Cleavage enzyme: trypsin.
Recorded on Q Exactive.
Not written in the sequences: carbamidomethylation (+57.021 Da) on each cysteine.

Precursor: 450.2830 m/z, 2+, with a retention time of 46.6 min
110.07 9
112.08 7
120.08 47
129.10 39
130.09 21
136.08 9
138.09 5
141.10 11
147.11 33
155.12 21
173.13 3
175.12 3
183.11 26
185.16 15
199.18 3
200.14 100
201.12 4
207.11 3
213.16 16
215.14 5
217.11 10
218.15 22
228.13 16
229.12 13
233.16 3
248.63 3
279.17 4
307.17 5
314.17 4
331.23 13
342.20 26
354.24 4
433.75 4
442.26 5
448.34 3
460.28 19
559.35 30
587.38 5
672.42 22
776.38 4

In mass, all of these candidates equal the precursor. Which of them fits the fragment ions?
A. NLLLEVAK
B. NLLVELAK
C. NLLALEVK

Select B (NLLVELAK).

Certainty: very high, 99%
What each peak is: y1-H2O at 129.10, y1-NH3 at 130.09, y1 at 147.11, int(LV-CO) at 185.16, a2 at 200.14, y2-NH3 at 201.12, int(LV) at 213.16, y2 at 218.15, b2 at 228.13, int(VE) at 229.12, int(ELA) at 314.17, y3 at 331.23, int(LVE) at 342.20, y4-H2O at 442.26, y4 at 460.28, y5 at 559.35, y6 at 672.42